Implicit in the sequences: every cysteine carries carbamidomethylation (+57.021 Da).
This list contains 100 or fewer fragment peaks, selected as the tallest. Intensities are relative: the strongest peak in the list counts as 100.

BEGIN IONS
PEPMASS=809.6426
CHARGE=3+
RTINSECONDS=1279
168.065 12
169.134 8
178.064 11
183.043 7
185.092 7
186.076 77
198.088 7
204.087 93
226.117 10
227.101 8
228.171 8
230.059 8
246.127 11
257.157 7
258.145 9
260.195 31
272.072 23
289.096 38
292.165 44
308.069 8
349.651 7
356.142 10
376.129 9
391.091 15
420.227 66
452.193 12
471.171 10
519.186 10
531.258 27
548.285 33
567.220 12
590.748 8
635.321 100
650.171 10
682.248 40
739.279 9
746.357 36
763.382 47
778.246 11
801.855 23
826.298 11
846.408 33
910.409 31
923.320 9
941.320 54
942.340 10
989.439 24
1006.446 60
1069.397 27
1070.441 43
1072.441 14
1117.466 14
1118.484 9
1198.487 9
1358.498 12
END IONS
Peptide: YKCDDGSDQCQCM[Oxidation]QSQCIK (0.99)
Modified residues: oxidation on M13; Elemental formula: C92H147N29O38S5; Calculated monoisotopic mass: 2425.9065 Da; Matched intensity: 65%; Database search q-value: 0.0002; From protein: Alpha-macroglobulin receptor-binding domain-containing protein (DPMN_187016, A0A9D4DN83); Protein positions: 226-244; Protein's organism: Dreissena polymorpha; Residues whose order the peaks leave open: Y1-K2, I18-K19
Annotated peaks: 635.321 -> y5; 420.227 -> y3; 1006.446 -> y8-CH4SO; 941.320 -> b8; 763.382 -> y6; 292.165 -> b2; 1070.441 -> y8; 682.248 -> b5; 289.096 -> internal QC; 746.357 -> y6-NH3; 846.408 -> y7-CH4SO; 548.285 -> y4; 260.195 -> y2; 910.409 -> y7; 1069.397 -> b9; 531.258 -> y4-NH3; 391.091 -> internal CDD; 567.220 -> b4; 452.193 -> b3; 826.298 -> b7; 471.171 -> b8++; 519.186 -> internal KCDD; 923.320 -> b8-H2O; 1198.487 -> y9; 376.129 -> internal SQC; 739.279 -> b6; 590.748 -> y9-H2O++; 308.069 -> internal CM[Oxidation]

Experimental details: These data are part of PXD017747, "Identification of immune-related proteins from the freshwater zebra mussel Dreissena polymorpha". Material from Dreissena polymorpha was analysed. Cleavage enzyme: trypsin. Spectra from Q Exactive HF.